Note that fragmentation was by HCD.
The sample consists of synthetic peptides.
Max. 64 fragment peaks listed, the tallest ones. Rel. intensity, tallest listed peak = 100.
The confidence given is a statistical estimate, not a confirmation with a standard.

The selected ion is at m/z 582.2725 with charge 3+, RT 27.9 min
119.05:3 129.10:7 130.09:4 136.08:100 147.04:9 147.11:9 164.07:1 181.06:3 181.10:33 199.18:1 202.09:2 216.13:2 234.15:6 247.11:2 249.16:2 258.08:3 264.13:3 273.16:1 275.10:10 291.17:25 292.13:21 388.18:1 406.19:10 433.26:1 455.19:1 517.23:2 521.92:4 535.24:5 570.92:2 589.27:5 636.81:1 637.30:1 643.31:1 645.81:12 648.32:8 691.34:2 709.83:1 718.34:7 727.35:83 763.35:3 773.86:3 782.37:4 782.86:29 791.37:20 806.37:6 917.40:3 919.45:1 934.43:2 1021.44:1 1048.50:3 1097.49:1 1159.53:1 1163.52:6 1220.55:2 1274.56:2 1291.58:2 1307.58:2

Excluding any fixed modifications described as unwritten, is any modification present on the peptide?
No modification to report.

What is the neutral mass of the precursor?
Neutral mass = 3 × (m/z − 1.00728) = 1743.796 Da.

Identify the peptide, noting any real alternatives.
YQYLREEDLEDGSK
Assignment confidence: 99%

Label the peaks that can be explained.
* 129.10 = y1-H2O
* 130.09 = y1-NH3
* 136.08 = imm Y
* 147.11 = y1
* 216.13 = y2-H2O
* 234.15 = y2
* 264.13 = a2
* 273.16 = y3-H2O
* 275.10 = b2-NH3
* 291.17 = y3
* 292.13 = b2
* 388.18 = y4-H2O
* 406.19 = y4
* 433.26 = YLR internal
* 455.19 = b3
* 517.23 = y5-H2O
* 535.24 = y5
* 589.27 = y10^2
* 636.81 = y11-H2O^2
* 637.30 = y11-NH3^2
* 645.81 = y11^2
* 648.32 = y6
* 718.34 = y12-H2O^2
* 727.35 = y12^2
* 763.35 = y7
* 782.37 = y13-H2O^2
* 782.86 = y13-NH3^2
* 791.37 = y13^2
* 1021.44 = y9
* 1097.49 = b8
* 1159.53 = y10-H2O

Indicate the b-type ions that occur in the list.
b2, b3 and b8.

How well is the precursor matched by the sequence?
Theoretical m/z = 582.2723, thus error = +0.3 ppm.

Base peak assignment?
What appears at m/z 136.08 is imm Y, namely the immonium ion of tyrosine.

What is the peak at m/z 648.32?
Assignment for m/z 648.32: y6, i.e. the last 6 residues (LEDGSK), charge 1+.